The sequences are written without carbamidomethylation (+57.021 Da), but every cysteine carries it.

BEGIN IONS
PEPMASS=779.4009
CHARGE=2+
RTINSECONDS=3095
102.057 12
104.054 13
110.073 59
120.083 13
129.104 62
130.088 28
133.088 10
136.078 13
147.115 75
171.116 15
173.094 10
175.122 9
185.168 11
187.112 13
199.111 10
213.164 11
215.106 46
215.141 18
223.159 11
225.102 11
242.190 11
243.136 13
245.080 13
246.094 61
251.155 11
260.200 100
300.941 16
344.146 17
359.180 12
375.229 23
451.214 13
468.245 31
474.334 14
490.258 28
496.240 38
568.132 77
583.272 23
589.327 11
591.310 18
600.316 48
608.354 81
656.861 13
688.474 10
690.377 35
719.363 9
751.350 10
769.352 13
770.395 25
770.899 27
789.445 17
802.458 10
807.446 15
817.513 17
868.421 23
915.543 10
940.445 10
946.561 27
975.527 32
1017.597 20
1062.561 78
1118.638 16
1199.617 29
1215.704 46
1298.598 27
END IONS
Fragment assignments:
147.115  y1
260.200  y2
375.229  y3
490.258  y4
589.327  y5
690.377  y6
789.445  y7
975.527  y8
1062.561  y9
1199.617  y10
600.316  y10++
656.861  y11++
246.094  b2
359.180  b3
496.240  b4
583.272  b5
769.352  b6
868.421  b7
1298.598  b11
129.104  y1-H2O
130.088  y1-NH3
242.190  y2-H2O
591.310  y10-H2O++
751.350  b6-H2O
468.245  a4
770.395  p-H2O++
223.159  LH-CO internal
225.102  HS internal
251.155  LH internal
104.054  Imm-M
110.073  Imm-H
770.899  p-H2O++ isotope
Rank 1: MNLHSWVTVDDLK - very high
Modified residues: none
Calculated monoisotopic mass: 1556.7657 Da
Error: +13.8 ppm
Backbone bonds with an ion: 11 of 12
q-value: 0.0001
Stretches of unproven order: M1-N2
Further peaks fit a co-eluting peptide: VDEPTAEETITILK [z=2] - b2 215.106, y4 474.334, y6 688.474, y7 817.513, y8 946.561, y9 1017.597, y10 1118.638, y11 1215.704

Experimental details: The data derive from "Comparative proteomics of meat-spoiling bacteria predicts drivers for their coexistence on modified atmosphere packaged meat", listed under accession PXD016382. Experimental condition: material: bacterial cells; medium: meat simulation medium; time: exponential growth phase. Proteolytic enzyme: trypsin. Precursors were fragmented using HCD; instrument: Q Exactive HF-X.